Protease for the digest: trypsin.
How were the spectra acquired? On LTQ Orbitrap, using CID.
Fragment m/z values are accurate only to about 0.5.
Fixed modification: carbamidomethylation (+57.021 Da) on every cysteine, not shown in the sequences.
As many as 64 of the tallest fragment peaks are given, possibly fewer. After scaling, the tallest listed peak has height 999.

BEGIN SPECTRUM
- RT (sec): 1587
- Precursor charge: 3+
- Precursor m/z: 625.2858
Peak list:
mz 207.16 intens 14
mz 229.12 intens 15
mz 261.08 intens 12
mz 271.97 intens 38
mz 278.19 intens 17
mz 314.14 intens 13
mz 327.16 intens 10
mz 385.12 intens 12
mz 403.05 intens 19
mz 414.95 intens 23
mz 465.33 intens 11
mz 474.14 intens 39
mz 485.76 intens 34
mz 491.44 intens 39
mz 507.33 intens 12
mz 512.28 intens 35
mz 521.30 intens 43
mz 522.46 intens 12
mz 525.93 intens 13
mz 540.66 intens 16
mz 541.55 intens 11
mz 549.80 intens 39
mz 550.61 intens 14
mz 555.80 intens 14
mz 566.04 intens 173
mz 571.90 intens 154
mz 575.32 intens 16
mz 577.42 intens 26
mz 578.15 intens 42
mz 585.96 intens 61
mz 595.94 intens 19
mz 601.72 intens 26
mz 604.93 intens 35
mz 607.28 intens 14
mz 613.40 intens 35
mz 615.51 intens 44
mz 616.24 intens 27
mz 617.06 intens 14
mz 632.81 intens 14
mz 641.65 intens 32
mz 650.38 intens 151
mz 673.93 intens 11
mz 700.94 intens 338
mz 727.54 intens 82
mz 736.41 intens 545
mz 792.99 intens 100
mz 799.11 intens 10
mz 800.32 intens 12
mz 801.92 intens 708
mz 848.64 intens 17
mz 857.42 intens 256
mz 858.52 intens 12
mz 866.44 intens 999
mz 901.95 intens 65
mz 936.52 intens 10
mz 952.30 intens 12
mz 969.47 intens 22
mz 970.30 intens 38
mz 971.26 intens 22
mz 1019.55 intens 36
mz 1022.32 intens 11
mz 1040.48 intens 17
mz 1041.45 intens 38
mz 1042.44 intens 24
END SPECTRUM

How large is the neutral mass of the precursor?
1872.836 Da, calculated as (m/z − 1.00728) × 3.

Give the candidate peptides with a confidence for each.
AAEMATEQLEENAAHMK
Confidence in the match: firm, 99%

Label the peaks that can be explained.
585.96 = y10^2+ | 700.94 = y12^2+ | 736.41 = y13^2+ | 491.44 = y13^3+ | 801.92 = y14^2+ | 866.44 = y15^2+ | 578.15 = y15^3+ | 901.95 = y16^2+ | 271.97 = b3 | 474.14 = b5 | 727.54 = y13-H2O^2+ | 792.99 = y14-H2O^2+ | 857.42 = y15-H2O^2+ | 571.90 = y15-H2O^3+ | 650.38 = y11^2+ or b12-H2O^2+

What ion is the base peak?
m/z 866.44, ion y15^2+, the last 15 residues (EMATEQLEENAAHMK), charge 2+.

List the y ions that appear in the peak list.
y10, y12, y13, y14, y15 and y16.

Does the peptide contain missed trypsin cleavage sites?
No missed sites.

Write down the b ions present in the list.
b3 and b5.